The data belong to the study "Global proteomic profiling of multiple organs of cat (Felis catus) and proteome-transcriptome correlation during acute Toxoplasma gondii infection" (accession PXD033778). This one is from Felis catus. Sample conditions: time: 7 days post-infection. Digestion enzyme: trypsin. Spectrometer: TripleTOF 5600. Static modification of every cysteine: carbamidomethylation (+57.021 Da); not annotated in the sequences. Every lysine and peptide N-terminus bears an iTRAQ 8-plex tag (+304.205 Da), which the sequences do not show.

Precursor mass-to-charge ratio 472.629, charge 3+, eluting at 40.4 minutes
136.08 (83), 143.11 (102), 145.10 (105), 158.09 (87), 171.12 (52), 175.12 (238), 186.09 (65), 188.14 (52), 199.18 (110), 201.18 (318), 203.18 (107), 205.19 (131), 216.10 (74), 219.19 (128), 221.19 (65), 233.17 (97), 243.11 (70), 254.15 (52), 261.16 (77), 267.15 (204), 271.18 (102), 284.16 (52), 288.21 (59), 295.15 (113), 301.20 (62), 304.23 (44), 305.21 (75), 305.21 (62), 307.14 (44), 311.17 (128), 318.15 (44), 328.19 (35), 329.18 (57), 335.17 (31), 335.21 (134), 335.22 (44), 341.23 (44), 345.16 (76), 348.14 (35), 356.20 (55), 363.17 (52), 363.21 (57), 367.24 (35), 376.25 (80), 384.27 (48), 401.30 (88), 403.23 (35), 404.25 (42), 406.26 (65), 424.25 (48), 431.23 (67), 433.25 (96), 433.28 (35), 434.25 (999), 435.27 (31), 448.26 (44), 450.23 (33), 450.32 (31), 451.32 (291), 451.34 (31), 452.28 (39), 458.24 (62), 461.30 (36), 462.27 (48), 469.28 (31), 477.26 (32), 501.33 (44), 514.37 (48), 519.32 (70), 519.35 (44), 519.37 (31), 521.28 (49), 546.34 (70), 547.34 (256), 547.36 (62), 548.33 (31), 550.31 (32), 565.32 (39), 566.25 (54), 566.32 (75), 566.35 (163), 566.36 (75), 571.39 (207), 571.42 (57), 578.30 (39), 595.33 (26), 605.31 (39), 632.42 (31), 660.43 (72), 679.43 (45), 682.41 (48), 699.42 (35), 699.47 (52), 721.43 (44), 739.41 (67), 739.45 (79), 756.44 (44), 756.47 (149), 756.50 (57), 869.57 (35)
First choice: ELLGQGLLLR
Est. probability: 99%
Modifications: only the fixed ones
Formula: C57[13C]7H114N17[15N]O17
Share of listed intensity explained: 31%
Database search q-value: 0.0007
Source protein: Eukaryotic translation initiation factor 3 subunit C (LOC101090225, A0ABI7ZZD1)
Position in protein: 644-653
Organism: Felis catus
Observed mass: 1414.865 Da
Order taken from the database: G4-Q5
Matched peaks: {"y1-NH3": 158.09, "y1": 175.12, "internal GQG": 243.11, "y2-NH3": 271.18, "intact tag": 305.21, "y3-NH3": 384.27, "a1": 406.26, "b1": 434.25, "y4": 514.37, "a2": 519.35, "b2": 547.34, "y5": 571.39, "a3": 632.42, "b3": 660.43, "y7-NH3": 739.45, "y7": 756.47}